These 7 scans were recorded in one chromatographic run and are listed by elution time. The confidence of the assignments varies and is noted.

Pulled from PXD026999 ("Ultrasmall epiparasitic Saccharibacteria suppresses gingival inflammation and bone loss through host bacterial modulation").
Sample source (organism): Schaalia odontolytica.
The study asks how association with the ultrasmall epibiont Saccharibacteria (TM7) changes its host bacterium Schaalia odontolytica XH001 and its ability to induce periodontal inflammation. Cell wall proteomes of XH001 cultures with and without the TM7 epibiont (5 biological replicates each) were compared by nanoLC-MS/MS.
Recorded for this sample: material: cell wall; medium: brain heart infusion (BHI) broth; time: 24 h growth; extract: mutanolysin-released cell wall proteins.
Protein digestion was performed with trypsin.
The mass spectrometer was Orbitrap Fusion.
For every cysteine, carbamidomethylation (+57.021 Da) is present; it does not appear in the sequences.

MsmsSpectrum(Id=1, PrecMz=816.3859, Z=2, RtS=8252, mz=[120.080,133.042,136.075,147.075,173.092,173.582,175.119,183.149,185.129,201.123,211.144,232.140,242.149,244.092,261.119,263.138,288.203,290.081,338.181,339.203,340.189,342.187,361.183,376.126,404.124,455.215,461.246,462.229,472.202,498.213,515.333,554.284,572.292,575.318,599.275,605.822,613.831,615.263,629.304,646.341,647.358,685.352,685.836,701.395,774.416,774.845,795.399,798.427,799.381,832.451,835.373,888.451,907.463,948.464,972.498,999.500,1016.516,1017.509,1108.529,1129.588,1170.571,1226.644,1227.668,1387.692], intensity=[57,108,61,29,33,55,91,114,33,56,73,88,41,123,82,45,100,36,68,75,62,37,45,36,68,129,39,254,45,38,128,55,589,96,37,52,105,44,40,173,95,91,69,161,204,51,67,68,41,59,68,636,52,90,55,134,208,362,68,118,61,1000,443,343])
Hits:
1. GGECPLQNQALTEGR isolated at M+2 (0.99)
PTMs: only the fixed ones
Monoisotopic mass: 1628.7577 Da
Neutral mass: 1630.757 Da (M+2 peak)
Fragment annotation:
133.042  imm C(cam)
175.119  y1
183.149  int(PL-CO)
185.129  int(AL)
211.144  int(PL)
232.140  y2
242.149  int(LQ)
244.092  b3
290.081  int(EC)
339.203  int(PLQ)
361.183  y3
376.126  a4
404.124  b4
462.229  y4
575.318  y5
613.831  y11++
646.341  y6
774.416  y7
888.451  y8
999.500  y9-NH3
1016.516  y9
1129.588  y10
1226.644  y11

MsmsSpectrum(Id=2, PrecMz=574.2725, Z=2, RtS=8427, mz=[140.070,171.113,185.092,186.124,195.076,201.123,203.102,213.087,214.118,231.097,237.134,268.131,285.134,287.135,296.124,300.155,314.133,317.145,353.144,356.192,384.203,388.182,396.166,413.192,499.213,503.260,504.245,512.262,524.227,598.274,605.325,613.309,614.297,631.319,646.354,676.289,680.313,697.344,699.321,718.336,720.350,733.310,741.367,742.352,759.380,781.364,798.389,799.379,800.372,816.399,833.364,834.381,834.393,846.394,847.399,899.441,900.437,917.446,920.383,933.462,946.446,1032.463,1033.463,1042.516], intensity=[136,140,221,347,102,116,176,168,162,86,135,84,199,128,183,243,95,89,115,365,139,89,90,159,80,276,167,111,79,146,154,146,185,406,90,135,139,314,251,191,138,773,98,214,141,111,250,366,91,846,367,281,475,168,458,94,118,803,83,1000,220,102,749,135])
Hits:
1. ETTGQQFHVT (0.99)
PTMs: none
Monoisotopic mass: 1146.5306 Da
Neutral mass: 1146.530 Da
Fragment annotation:
201.123  y2-H2O
203.102  a2
213.087  b2-H2O
231.097  b2
287.135  int(TGQ)
314.133  b3-H2O
356.192  y3
384.203  int(FHV)
388.182  int(TTGQ)
413.192  int(QFH)
499.213  b5-H2O
503.260  y4
512.262  int(QFHV)
613.309  y5-H2O
614.297  y5-NH3
631.319  y5
741.367  y6-H2O
742.352  y6-NH3
759.380  y6
798.389  y7-H2O
799.379  y7-NH3
816.399  y7
899.441  y8-H2O
917.446  y8

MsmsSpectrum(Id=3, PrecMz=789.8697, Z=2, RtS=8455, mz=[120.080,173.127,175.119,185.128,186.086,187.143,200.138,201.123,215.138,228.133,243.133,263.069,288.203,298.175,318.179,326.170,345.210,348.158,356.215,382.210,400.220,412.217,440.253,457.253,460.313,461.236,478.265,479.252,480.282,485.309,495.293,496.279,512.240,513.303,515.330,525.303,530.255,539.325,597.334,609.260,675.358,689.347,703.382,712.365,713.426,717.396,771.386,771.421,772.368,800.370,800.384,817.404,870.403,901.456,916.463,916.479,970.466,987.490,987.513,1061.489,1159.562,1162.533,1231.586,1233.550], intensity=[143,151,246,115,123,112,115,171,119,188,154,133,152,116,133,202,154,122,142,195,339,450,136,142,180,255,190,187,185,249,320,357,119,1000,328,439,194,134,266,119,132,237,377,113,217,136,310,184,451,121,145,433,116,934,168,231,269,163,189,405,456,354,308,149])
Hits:
1. SIM(+15.99)DEAVQLDGDAAK (0.99)
PTMs: oxidation on M3
Monoisotopic mass: 1577.7243 Da
Neutral mass: 1577.725 Da
Fragment annotation:
173.127  a2
200.138  y2-H2O
201.123  b2
348.158  b3
461.236  y5
689.347  y7
800.384  y8-NH3
817.404  y8
916.479  y9
987.513  y10
1231.586  y12

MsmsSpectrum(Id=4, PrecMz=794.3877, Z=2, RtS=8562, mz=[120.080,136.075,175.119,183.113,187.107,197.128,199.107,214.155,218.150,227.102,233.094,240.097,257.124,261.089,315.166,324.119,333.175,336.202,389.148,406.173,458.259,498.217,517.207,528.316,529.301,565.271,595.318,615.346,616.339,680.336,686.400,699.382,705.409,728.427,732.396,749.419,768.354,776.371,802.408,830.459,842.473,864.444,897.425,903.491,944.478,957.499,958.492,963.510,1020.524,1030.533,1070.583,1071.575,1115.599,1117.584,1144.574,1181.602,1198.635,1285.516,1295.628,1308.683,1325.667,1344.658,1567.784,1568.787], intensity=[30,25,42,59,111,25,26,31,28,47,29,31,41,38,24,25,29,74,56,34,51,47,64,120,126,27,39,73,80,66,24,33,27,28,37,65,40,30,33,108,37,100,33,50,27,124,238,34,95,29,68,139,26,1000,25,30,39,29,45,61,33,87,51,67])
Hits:
1. MEQQIDNLSPVNAK isolated at M+1 (0.80)
Neutral mass: 1586.761 Da (M+1 peak)
Fragment annotation:
218.150  y2
233.094  a2
261.089  b2
315.166  y3-NH3
389.148  b3
517.207  b4
528.316  y5
615.346  y6
728.427  y7
842.473  y8
957.499  y9
1070.583  y10
1198.635  y11
1308.683  y12-H2O

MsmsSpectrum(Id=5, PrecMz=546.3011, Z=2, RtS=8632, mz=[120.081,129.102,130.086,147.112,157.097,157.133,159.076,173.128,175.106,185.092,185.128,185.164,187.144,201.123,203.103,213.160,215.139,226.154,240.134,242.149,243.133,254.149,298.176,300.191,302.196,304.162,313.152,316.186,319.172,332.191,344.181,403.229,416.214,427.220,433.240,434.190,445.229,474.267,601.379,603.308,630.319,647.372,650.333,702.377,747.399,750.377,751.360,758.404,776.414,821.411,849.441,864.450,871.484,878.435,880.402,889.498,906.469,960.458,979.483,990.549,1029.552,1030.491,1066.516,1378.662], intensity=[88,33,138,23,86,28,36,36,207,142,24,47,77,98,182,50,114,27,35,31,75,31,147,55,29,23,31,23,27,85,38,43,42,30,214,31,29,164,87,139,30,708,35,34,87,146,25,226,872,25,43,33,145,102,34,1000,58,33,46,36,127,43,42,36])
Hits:
1. TTLETITNAK (0.99)
PTMs: none
Monoisotopic mass: 1090.5870 Da
Neutral mass: 1090.588 Da
Fragment annotation:
129.102  y1-H2O
130.086  y1-NH3
147.112  y1
175.106  a2
185.092  b2-H2O
187.144  int(TL-CO)
201.123  y2-NH3
203.103  b2
215.139  int(TL)
243.133  int(LE)
298.176  b3-H2O
316.186  b3
332.191  y3
344.181  int(TLE)
416.214  y4-NH3
427.220  b4-H2O
433.240  y4
445.229  b4
647.372  y6
758.404  y7-H2O
776.414  y7
871.484  y8-H2O
889.498  y8
990.549  y9

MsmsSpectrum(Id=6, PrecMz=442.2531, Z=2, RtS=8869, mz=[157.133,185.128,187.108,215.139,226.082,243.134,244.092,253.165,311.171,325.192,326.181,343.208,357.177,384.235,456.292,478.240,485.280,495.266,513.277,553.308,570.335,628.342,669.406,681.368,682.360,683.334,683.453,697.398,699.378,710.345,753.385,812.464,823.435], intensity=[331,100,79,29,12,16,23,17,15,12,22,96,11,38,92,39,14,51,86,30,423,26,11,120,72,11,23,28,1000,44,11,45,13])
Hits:
1. ALENIRPA (0.99)
PTMs: none
Monoisotopic mass: 882.4923 Da
Neutral mass: 882.492 Da
Fragment annotation:
157.133  a2
185.128  b2
187.108  y2
215.139  int(LE-CO)
226.082  int(EN-H2O)
243.134  int(LE)
244.092  int(EN)
326.181  y3-NH3
343.208  y3
357.177  int(LEN)
384.235  int(NIR)
456.292  y4
513.277  int(ENIR)
553.308  y5-NH3
570.335  y5
669.406  a6
681.368  y6-H2O
697.398  b6
699.378  y6
812.464  y7

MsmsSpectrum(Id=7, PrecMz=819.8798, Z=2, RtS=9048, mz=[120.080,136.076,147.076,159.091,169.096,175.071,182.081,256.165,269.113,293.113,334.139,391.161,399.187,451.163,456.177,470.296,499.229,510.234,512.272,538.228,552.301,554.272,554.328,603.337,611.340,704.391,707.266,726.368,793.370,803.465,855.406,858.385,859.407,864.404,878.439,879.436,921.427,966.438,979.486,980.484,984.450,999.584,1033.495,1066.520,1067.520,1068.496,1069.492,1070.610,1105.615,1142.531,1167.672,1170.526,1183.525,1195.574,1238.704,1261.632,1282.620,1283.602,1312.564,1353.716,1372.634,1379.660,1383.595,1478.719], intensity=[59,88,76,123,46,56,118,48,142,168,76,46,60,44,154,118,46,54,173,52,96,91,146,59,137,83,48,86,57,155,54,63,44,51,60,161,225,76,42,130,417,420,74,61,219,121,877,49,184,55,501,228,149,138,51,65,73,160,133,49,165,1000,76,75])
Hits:
1. AALAEDFGAETAESTR (0.90)
PTMs: none
Monoisotopic mass: 1637.7533 Da
Neutral mass: 1637.745 Da
Fragment annotation:
120.080  imm F
256.165  b3
793.370  y7
864.404  y8
921.427  y9
1068.496  y10
1183.525  y11
1312.564  y12
1383.595  y13